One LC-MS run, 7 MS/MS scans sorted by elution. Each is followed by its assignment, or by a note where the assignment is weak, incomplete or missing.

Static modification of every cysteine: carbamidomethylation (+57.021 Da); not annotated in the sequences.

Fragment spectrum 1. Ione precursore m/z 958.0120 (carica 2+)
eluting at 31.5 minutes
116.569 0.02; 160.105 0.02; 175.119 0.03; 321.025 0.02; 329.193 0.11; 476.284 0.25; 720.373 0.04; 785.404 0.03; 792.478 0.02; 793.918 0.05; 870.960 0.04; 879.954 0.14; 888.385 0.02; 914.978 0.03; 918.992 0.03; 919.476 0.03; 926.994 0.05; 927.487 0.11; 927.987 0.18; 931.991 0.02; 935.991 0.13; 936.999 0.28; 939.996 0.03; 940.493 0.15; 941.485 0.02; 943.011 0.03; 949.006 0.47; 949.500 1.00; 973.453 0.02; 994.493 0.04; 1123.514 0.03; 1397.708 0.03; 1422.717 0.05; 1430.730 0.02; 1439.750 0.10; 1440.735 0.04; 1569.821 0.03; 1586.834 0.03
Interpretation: TARPPLREQQFN(deam)STIR, probability 65%
Precursor neutral mass: 1914.009 Da
Fragment matches: {"175.119": "y1", "476.284": "y4", "994.493": "y8", "1586.834": "y13", "793.918": "y13++", "329.193": "b3", "792.478": "b7", "1439.750": "b12", "720.373": "b12++", "870.960": "b15++", "1569.821": "y13-NH3", "785.404": "y13-NH3++", "1422.717": "b12-NH3", "949.006": "prec-H2O++", "949.500": "prec-NH3++"}

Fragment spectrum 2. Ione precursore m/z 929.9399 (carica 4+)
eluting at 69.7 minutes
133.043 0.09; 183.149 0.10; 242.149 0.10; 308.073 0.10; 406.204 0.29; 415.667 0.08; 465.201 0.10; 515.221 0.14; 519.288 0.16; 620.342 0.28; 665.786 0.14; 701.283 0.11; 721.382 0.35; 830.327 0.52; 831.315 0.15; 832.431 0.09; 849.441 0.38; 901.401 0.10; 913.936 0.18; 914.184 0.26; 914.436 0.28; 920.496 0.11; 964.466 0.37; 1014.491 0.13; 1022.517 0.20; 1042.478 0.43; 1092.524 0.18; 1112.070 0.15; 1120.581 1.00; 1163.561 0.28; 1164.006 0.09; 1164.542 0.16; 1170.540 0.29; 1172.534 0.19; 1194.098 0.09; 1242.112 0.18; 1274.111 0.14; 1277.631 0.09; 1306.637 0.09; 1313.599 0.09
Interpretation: DRQDGEEVLQCM(ox)PVCGRPVTPIAQN(deam)QTTLGSSR, probability 95%
Precursor neutral mass: 3715.730 Da
Fragment matches: {"406.204": "y4", "519.288": "y5", "620.342": "y6", "721.382": "y7", "849.441": "y8", "964.466": "y9", "1092.524": "y10", "1163.561": "y11", "1022.517": "y19++", "1120.581": "y21++", "1194.098": "y22++", "1274.111": "y23++", "515.221": "b4", "701.283": "b6", "830.327": "b7", "415.667": "b7++", "465.201": "b8++", "1042.478": "b9", "1170.540": "b10", "665.786": "b11++", "1172.534": "b20++", "1112.070": "y21-NH3++", "1242.112": "y23-CH4SO++", "1164.006": "b20-NH3++", "913.936": "prec-CH4SO++++", "242.149": "int. LQ", "308.073": "int. CM(ox)", "133.043": "C(cam) immonium", "914.184": "prec-CH4SO++++ iso1", "914.436": "prec-CH4SO++++ iso2"}

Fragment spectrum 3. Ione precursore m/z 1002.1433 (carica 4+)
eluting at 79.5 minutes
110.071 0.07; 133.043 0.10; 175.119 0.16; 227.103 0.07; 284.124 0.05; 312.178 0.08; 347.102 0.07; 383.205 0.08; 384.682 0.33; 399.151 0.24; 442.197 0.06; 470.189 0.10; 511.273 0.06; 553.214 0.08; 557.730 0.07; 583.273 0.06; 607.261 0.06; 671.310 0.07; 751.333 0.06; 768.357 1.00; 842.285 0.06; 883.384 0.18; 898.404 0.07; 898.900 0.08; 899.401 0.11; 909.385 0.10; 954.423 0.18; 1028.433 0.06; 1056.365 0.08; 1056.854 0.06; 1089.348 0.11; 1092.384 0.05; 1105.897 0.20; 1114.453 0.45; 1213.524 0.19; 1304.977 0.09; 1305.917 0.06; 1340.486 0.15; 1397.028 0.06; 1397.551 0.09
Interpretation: GDGWHCECSPGSCGPGLDCVPEGDALVCADPCQAHR, carrying a sodium ion in place of a proton (+21.982 Da) at an undetermined site, probability 40%
Precursor neutral mass: 4004.544 Da
Fragment matches: {"175.119": "y1", "312.178": "y2", "511.273": "y4", "671.310": "y5", "768.357": "y6", "384.682": "y6++", "883.384": "y7", "442.197": "y7++", "954.423": "y8", "1114.453": "y9", "557.730": "y9++", "1213.524": "y10", "607.261": "y10++", "898.404": "y16++", "553.214": "b5", "842.285": "b7", "1089.348": "b9", "1056.365": "b19++", "1105.897": "b20++", "1304.977": "b24++", "1340.486": "b25++", "1397.028": "b26++", "751.333": "y6-NH3", "227.103": "int. PE", "284.124": "int. PEG", "347.102": "int. CAD", "399.151": "int. PEGD", "470.189": "int. PEGDA", "583.273": "int. PEGDAL", "110.071": "H immonium", "133.043": "C(cam) immonium", "898.900": "y16++ iso1", "899.401": "y16++ iso2"}

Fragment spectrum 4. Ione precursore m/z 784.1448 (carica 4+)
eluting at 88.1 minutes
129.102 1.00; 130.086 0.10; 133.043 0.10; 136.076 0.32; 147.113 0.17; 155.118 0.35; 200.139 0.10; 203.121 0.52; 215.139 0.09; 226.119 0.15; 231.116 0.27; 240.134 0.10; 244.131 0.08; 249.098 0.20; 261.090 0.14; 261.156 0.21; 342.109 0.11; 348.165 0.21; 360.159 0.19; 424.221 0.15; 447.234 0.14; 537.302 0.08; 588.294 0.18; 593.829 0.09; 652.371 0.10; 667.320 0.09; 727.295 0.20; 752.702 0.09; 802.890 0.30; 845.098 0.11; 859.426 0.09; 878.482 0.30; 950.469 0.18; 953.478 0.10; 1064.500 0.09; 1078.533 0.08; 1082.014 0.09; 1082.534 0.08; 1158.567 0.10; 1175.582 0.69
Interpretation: VMELEKEIAN(deam)ATAKPEDRNDPMLLYNK, probability 75%
Precursor neutral mass: 3132.550 Da
Fragment matches: {"147.113": "y1", "261.156": "y2", "424.221": "y3", "537.302": "y4", "878.482": "y7", "802.890": "y13++", "231.116": "b2", "360.159": "b3", "859.426": "b7", "1158.567": "b10", "752.702": "b20+++", "129.102": "y1-H2O", "130.086": "y1-NH3", "244.131": "y2-NH3", "203.121": "a2", "136.076": "Y immonium"}

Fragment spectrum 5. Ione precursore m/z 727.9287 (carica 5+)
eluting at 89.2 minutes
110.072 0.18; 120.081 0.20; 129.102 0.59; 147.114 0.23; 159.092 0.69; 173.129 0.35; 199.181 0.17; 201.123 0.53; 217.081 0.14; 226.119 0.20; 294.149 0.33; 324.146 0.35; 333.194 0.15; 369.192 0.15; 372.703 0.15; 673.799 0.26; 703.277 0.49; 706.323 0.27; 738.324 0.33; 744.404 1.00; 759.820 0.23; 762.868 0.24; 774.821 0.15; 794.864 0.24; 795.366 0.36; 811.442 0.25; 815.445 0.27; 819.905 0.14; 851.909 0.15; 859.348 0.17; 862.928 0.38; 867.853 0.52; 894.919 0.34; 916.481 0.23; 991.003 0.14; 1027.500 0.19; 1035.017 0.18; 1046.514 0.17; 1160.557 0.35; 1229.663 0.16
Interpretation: WHCQCKQDFN(deam)ITDISLLEHRLECGANDM(ox)K, probability 60% or WHCQ(deam)CKQDFNITDISLLEHRLECGANDM(ox)K, probability 15% or WHCQCKQ(deam)DFNITDISLLEHRLECGANDM(ox)K, probability 15%
Precursor neutral mass: 3634.607 Da
Fragment matches (best match): {"147.114": "y1", "294.149": "y2", "673.799": "y11++", "738.324": "y12++", "794.864": "y13++", "894.919": "y15++", "324.146": "b2", "703.277": "b10++", "759.820": "b11++", "867.853": "b13++", "129.102": "y1-H2O", "706.323": "y12-CH4SO++", "762.868": "y13-CH4SO++", "862.928": "y15-CH4SO++", "859.348": "b13-NH3++", "110.072": "H immonium", "120.081": "F immonium", "159.092": "W immonium", "795.366": "y13++ iso1"}

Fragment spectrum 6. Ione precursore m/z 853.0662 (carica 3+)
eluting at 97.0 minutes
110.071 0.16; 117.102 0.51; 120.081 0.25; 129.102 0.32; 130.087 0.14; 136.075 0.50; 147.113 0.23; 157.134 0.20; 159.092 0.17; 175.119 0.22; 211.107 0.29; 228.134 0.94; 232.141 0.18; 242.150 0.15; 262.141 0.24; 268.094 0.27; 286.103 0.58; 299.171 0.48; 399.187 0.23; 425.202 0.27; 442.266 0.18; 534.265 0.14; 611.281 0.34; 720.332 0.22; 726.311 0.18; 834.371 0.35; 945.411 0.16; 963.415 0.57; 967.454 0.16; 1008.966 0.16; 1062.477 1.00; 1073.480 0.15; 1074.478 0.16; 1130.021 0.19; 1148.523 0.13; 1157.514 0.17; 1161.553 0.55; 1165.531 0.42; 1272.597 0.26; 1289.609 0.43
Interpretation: VQALEEANNDLENKIQDWYDK and a sodium ion in place of a proton (+21.982 Da), position not fixed by the fragments, probability 90%
Precursor neutral mass: 2556.177 Da
Fragment matches: {"147.113": "y1", "262.141": "y2", "425.202": "y3", "611.281": "y4", "726.311": "y5", "967.454": "y7", "1008.966": "y16++", "1073.480": "y17++", "1130.021": "y18++", "1165.531": "y19++", "228.134": "b2", "299.171": "b3", "1148.523": "b19++", "129.102": "y1-H2O", "130.087": "y1-NH3", "211.107": "b2-NH3", "242.150": "int. IQ", "136.075": "Y immonium", "159.092": "W immonium"}

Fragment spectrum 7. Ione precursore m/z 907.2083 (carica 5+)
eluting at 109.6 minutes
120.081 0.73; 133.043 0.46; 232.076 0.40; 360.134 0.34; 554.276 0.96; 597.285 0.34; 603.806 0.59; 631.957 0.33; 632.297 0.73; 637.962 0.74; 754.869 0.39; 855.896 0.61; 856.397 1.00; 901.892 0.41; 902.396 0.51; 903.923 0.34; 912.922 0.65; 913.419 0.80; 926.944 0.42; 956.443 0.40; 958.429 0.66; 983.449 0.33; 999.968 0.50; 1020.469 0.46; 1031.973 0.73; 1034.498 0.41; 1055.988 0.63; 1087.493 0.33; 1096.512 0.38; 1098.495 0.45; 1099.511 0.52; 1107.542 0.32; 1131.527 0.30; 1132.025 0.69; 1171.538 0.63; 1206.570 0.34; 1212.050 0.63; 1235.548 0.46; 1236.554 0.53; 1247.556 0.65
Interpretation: KRYN(deam)LTSQDVGSGTSN(deam)NSQACAQFLEQYFHDSDLAQFM(ox)R, probability 60% or KRYNLTSQ(deam)DVGSGTSN(deam)NSQACAQFLEQYFHDSDLAQFM(ox)R, probability 15% or KRYN(deam)LTSQDVGSGTSNN(deam)SQACAQFLEQYFHDSDLAQFM(ox)R, probability 10%
Precursor neutral mass: 4531.005 Da
Fragment matches (best match): {"597.285": "y4", "983.449": "y8", "1098.495": "y9", "1235.548": "y10", "901.892": "y14++", "958.429": "y15++", "1031.973": "y16++", "1131.527": "y18++", "1107.542": "b9", "554.276": "b9++", "603.806": "b10++", "754.869": "b14++", "855.896": "b16++", "912.922": "b17++", "956.443": "b18++", "637.962": "b18+++", "1020.469": "b19++", "1055.988": "b20++", "1171.538": "b22++", "1034.498": "y9-CH4SO", "999.968": "y16-CH4SO++", "1087.493": "y17-NH3++", "903.923": "b17-H2O++", "232.076": "int. AC", "360.134": "int. QAC", "120.081": "F immonium", "133.043": "C(cam) immonium", "856.397": "b16++ iso1", "902.396": "y14++ iso1", "913.419": "b17++ iso1", "1132.025": "y18++ iso1", "1236.554": "y10 iso1"}

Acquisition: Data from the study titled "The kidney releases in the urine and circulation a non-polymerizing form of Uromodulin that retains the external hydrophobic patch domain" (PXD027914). Sample: Homo sapiens. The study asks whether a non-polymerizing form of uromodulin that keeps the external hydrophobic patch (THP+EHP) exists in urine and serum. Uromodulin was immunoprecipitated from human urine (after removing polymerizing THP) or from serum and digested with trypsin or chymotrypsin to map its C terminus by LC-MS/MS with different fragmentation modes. Experimental condition: material: urine; method: Orbitrap Exploris 480, FAIMS 3 compensation voltages, 180 min gradient. Proteolysis: trypsin. Fragmentation was carried out by HCD.